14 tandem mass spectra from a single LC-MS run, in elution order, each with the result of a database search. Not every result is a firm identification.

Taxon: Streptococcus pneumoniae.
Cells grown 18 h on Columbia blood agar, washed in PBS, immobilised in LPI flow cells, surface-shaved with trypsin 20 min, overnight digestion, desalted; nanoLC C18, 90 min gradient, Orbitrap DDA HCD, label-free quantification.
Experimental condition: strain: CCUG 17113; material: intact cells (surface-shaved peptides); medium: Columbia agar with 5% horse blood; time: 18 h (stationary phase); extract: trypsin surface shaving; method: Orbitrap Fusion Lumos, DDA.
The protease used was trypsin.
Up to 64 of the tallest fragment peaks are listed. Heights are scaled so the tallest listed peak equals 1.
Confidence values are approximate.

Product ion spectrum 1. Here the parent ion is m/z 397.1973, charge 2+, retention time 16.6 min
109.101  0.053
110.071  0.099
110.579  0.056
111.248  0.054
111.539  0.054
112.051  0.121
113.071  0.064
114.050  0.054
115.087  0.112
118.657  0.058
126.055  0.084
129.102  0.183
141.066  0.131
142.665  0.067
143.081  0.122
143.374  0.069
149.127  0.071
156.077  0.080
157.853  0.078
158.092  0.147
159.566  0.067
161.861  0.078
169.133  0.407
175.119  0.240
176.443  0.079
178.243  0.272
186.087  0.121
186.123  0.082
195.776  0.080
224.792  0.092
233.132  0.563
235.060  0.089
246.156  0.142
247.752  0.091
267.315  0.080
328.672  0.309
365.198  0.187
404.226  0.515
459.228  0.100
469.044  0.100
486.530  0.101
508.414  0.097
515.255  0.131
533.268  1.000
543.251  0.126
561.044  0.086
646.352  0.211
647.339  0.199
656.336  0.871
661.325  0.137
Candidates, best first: {"M[+15.9949]IEGTAR": "90%"}
Molecular formula: C31H56N10O12S; Precursor mass error: +0.1 ppm; Protein: Large ribosomal subunit protein uL11 (rplK, Q97RZ6); Precursor neutral mass: 792.380 Da; Stretches of unproven order: G4-T5
Peak labels: y5 (533.268); a2 (233.132); y4 (404.226); y1 (175.119); y6 (646.352); parent-CH4SO 2+ (365.198); y1-NH3 (158.092); y2 (246.156); y5-H2O (515.255)

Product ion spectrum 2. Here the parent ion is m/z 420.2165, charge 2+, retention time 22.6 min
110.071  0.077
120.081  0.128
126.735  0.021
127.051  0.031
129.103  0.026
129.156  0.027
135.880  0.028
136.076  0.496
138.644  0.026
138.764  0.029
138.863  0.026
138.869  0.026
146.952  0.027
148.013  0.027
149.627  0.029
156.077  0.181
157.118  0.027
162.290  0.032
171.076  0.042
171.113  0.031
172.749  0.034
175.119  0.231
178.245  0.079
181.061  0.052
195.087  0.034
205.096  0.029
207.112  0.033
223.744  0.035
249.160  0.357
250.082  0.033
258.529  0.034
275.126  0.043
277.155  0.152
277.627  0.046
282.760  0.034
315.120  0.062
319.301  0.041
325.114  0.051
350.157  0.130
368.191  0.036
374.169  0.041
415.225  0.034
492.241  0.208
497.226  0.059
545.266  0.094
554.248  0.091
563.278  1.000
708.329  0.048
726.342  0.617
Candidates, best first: {"IYATTDR": "65%", "anything else": "35%"}
Precursor neutral mass: 838.418 Da
Peak labels: y5 (563.278); y6 (726.342); imm. Y (136.076); a2 (249.160); y1 (175.119); y4 (492.241); b2 (277.155); y5-H2O (545.266); y6-H2O (708.329); y3-NH3 (374.169)

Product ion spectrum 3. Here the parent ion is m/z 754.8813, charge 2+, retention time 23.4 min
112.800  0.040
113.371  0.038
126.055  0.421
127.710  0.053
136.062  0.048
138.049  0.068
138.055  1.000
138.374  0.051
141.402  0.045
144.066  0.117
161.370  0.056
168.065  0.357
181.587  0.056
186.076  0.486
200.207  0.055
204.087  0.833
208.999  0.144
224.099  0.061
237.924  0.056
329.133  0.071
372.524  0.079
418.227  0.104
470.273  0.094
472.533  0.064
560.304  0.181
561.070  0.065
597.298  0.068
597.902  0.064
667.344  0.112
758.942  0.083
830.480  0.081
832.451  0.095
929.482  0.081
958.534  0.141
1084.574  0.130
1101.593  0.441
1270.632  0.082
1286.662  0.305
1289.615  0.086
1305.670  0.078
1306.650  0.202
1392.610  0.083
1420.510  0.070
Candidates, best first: unidentified
Precursor neutral mass: 1507.748 Da

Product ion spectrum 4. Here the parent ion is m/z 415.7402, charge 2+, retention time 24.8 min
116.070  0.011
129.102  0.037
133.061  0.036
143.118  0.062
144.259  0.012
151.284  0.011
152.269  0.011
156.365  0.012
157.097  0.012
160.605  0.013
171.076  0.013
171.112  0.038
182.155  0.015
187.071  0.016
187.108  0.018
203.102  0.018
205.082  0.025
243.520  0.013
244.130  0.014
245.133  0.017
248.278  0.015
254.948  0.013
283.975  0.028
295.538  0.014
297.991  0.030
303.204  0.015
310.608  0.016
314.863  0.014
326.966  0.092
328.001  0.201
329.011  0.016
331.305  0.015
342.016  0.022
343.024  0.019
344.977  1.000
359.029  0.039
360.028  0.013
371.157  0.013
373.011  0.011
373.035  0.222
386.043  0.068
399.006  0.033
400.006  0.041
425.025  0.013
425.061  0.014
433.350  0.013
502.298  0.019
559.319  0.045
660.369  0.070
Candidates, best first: {"GLTGAQGVK": "70%", "anything else": "30%"}
Precursor neutral mass: 829.466 Da
Peak labels: y7 (660.369); a2 (143.118); y6 (559.319); b2 (171.112); y1-H2O (129.102); y5 (502.298); y3 (303.204)

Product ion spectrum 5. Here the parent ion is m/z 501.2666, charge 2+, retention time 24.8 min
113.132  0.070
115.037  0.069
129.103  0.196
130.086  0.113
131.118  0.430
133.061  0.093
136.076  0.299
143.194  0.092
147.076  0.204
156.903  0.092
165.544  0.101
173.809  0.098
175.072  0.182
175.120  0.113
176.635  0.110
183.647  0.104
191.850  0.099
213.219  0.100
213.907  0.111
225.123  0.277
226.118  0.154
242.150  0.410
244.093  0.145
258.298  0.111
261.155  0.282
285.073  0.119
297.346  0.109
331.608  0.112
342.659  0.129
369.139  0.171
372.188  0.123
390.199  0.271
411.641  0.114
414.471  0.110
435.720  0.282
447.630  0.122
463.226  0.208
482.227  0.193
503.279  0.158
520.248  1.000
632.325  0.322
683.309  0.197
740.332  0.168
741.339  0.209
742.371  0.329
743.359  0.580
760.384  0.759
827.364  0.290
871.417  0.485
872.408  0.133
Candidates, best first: {"LQQELENK": "95%"}
Molecular formula: C42H72N12O16; Precursor mass error: -0.3 ppm; Protein: Immunoglobulin A1 protease (iga, Q59947); Precursor neutral mass: 1000.519 Da; Stretches of unproven order: L1-Q2, N7-K8
Peak labels: y6 (760.384); y6-NH3 (743.359); y7-NH3 (871.417); b2 (242.150); y6-H2O (742.371); y5 (632.325); y2 (261.155); y7-H2O 2+ (435.720); b2-NH3 (225.123); y3 (390.199); y1-H2O (129.103); b4-NH3 (482.227); y4 (503.279); int. EN (244.093); y3-H2O (372.188); y1-NH3 (130.086)

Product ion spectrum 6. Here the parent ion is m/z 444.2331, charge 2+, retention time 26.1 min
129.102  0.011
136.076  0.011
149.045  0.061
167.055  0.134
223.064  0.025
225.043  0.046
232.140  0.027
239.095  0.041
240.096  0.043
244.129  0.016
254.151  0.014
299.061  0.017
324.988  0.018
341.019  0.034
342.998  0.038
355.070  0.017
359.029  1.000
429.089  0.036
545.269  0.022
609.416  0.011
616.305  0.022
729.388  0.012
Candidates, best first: {"GTLATPDGR": "90%"}
Molecular formula: C36H62N12O14; Precursor mass error: +0.9 ppm; Precursor neutral mass: 886.452 Da; Stretches of unproven order: G1-T2, T5-D7, G8-R9
Peak labels: y2 (232.140); y6 (616.305); y5 (545.269); b3-H2O (254.151); y7 (729.388)

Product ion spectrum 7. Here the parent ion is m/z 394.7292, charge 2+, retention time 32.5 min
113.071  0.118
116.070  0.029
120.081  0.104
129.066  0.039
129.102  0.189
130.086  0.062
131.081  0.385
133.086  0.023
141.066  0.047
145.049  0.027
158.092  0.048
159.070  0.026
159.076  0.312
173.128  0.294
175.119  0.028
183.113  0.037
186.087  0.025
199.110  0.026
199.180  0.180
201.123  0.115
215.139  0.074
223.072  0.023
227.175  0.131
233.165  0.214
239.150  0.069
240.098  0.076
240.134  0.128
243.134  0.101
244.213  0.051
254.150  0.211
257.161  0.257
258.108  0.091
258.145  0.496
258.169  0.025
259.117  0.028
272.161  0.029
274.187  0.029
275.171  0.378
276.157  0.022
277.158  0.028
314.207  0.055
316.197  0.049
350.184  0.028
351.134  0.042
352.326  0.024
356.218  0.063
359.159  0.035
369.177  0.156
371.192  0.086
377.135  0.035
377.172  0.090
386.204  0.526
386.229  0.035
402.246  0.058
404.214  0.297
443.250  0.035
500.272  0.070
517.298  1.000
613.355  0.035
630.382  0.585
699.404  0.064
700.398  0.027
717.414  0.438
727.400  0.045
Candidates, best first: {"ASLLEQK": "95%"}
Molecular formula: C34H61N9O12; Precursor mass error: -0.2 ppm; Protein: Peptidoglycan hydrolase PcsB (pcsB, A0A0H2US70); Precursor neutral mass: 787.444 Da; Stretches of unproven order: Q6-K7
Peak labels: y4 (517.298); y5 (630.382); y3-H2O (386.204); y2-NH3 (258.145); y6 (717.414); a2 (131.081); y2 (275.171); b2 (159.076); y3 (404.214); int. SL-CO (173.128); y2-H2O (257.161); b3-H2O (254.150); y1-H2O (129.102); int. LL-CO (199.180); int. LL (227.175); int. SL (201.123); int. LE (243.134); int. EQ (258.108); int. LEQ (371.192); int. EQ-H2O (240.098); int. LE-CO (215.139); y4-NH3 (500.272); y6-H2O (699.404); int. LLE (356.218); y1-NH3 (130.086); int. SLL (314.207); b2-H2O (141.066); int. SL-H2O (183.113); int. SLLE (443.250); y5-NH3 (613.355); b3 (272.161)

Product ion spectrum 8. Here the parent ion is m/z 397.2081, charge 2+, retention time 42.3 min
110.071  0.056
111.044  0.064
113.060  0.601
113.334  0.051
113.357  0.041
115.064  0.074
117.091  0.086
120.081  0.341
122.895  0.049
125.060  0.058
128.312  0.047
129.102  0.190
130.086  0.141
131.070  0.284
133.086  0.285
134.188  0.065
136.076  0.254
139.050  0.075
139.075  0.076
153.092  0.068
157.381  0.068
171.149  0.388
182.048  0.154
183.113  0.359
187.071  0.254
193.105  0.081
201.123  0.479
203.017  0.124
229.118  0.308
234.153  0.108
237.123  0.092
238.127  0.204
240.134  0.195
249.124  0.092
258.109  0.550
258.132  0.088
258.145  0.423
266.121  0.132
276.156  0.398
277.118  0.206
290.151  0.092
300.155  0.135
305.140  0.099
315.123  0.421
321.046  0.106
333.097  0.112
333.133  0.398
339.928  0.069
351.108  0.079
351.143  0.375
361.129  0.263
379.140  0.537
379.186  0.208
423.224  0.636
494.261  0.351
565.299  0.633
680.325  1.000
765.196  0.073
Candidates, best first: {"LDAAFEK": "90%"}
Molecular formula: C36H56N8O12; Precursor mass error: -0.2 ppm; Precursor neutral mass: 792.402 Da; Stretches of unproven order: E6-K7
Peak labels: y6 (680.325); y3 (423.224); y5 (565.299); int. DAA (258.109); a2 (201.123); y2-H2O (258.145); y2 (276.156); y4 (494.261); imm. F (120.081); b2 (229.118); y1-H2O (129.102); y1-NH3 (130.086); b3 (300.155); int. AAF (290.151)

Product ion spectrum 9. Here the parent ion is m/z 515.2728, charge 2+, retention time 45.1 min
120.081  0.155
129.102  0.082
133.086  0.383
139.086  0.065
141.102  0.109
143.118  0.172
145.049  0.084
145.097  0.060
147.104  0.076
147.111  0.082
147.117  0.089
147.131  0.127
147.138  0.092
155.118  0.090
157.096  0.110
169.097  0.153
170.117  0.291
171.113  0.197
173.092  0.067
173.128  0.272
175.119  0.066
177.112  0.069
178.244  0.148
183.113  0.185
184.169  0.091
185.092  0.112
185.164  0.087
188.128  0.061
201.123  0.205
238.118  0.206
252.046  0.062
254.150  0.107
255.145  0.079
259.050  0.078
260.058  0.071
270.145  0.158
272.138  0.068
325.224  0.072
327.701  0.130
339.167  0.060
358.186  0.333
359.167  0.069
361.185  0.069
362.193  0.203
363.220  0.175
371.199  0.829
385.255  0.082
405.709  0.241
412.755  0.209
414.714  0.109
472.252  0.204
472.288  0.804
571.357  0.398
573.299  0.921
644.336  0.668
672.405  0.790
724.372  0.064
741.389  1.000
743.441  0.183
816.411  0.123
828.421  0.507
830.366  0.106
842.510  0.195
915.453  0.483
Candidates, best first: unassigned
Precursor neutral mass: 1028.531 Da

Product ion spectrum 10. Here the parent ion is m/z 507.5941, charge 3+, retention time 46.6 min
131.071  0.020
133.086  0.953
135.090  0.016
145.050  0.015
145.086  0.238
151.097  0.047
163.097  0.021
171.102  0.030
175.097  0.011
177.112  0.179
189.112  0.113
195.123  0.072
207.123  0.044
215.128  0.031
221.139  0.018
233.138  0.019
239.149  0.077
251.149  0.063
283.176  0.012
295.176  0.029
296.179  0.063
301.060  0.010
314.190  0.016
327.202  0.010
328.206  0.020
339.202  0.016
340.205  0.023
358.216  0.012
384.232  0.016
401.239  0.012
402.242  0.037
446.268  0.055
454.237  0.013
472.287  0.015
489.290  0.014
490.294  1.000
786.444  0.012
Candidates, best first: not identified
Precursor neutral mass: 1519.760 Da

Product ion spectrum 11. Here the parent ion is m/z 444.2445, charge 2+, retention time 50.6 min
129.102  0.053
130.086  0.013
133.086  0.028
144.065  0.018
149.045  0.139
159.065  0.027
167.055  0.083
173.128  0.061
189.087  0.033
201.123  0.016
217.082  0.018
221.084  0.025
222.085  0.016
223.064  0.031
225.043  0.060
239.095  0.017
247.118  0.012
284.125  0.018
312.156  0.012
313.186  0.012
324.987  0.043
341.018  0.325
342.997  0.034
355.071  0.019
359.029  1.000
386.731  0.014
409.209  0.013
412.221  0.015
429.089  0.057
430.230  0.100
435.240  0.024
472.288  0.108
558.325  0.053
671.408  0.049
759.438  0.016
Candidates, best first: {"DTLKPGEK": "90%"}
Molecular formula: C38H66N10O14; Precursor mass error: -1.7 ppm; Precursor neutral mass: 886.474 Da; Stretches of unproven order: P5-K8
Peak labels: y4 (430.230); y5 (558.325); y1-H2O (129.102); y6 (671.408); a2 (189.087); parent-H2O 2+ (435.240); b2 (217.082); y4-H2O (412.221); y7 2+ (386.731); y1-NH3 (130.086); b3-H2O (312.156)

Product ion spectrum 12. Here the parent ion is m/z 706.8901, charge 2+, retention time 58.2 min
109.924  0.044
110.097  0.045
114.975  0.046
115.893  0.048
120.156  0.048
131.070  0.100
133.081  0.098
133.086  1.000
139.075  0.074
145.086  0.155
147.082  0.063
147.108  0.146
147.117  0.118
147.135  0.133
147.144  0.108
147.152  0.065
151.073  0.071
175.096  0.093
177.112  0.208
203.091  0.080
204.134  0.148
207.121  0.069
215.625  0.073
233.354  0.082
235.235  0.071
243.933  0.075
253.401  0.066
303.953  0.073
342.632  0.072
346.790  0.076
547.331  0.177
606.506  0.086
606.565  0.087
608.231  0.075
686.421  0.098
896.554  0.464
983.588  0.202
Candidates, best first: {"VSNESPIGQALIGK": "90%"}
Molecular formula: C61H105N17O21; Precursor mass error: -1.0 ppm; Protein: Transcription elongation factor GreA (greA, Q97PT2); Precursor neutral mass: 1411.766 Da; Stretches of unproven order: V1-E4, P6-I7, G8-I12, G13-K14
Peak labels: y9 (896.554); y10 (983.588); y2 (204.134); y7 (686.421)

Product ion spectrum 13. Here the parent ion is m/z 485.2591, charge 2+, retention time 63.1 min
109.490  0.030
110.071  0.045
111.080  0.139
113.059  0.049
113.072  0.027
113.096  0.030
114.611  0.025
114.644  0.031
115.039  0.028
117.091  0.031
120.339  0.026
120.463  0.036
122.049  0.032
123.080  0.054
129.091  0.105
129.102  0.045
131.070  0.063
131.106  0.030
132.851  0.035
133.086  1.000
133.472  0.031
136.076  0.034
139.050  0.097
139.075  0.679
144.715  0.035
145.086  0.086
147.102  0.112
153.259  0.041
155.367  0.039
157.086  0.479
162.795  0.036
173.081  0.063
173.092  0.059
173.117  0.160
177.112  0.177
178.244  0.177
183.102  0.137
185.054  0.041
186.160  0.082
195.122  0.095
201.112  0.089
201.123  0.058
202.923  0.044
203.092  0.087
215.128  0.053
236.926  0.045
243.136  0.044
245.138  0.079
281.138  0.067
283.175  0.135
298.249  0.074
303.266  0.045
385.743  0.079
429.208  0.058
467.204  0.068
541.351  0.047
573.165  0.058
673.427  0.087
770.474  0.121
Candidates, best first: no confident match
Precursor neutral mass: 968.504 Da

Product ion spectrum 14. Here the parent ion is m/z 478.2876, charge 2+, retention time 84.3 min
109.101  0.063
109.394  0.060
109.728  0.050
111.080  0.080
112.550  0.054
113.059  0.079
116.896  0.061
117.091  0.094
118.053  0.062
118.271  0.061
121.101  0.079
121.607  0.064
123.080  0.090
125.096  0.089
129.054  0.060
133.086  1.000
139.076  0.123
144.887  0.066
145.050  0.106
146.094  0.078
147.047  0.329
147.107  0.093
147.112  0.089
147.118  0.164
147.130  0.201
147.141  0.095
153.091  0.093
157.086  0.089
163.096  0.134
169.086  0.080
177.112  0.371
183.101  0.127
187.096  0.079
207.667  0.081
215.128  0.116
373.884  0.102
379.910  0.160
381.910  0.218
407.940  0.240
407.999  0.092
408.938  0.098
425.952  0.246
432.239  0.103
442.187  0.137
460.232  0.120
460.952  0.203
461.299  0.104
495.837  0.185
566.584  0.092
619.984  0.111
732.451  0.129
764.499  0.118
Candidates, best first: unassigned
Precursor neutral mass: 954.561 Da